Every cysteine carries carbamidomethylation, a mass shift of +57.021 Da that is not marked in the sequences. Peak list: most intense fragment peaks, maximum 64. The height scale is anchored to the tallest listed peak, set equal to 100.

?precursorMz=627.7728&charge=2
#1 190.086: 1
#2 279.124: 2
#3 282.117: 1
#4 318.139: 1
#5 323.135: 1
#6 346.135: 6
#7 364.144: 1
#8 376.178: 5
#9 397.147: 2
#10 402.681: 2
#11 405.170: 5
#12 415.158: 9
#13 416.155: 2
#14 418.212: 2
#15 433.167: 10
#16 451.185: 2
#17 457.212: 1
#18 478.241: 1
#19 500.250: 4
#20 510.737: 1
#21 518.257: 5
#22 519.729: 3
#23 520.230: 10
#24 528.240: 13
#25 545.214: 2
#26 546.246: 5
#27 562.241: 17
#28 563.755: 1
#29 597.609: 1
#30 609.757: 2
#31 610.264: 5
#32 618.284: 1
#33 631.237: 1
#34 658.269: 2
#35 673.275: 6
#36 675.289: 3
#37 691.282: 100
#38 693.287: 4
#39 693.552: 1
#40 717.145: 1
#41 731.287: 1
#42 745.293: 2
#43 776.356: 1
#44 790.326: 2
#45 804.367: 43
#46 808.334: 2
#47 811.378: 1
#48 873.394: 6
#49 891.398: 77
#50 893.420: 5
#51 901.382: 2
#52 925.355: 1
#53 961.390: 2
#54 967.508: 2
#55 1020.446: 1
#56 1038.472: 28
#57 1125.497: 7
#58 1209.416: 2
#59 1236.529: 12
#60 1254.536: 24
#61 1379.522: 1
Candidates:
  ESFSIEDAGGDK [0.99]
Calculated monoisotopic mass: 1253.5412 Da | Intensity explained: 75% | Bonds covered: 8 of 11 | Measured neutral mass: 1253.531 Da | Specificity: one end was not made by the enzyme | Order not fixed by the main ion series: G9-K12
Fragment assignments: 376.178 -> y4, 562.241 -> y6, 691.282 -> y7, 804.367 -> y8, 402.681 -> y8 2+, 891.398 -> y9, 1038.472 -> y10, 519.729 -> y10 2+, 1125.497 -> y11, 364.144 -> b3, 451.185 -> b4, 808.334 -> b7, 545.214 -> y6-NH3, 673.275 -> y7-H2O, 873.394 -> y9-H2O, 1020.446 -> y10-H2O, 510.737 -> y10-H2O 2+, 346.135 -> b3-H2O, 433.167 -> b4-H2O, 546.246 -> b5-H2O, 675.289 -> b6-H2O, 790.326 -> b7-H2O, 1254.536 -> prec

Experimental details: Material from Periconia digitata was analysed. Conditions of this sample: strain: Y3 (CNCM I-4278); material: mycelium. The digesting enzyme was trypsin. Spectra were acquired on timsTOF Pro.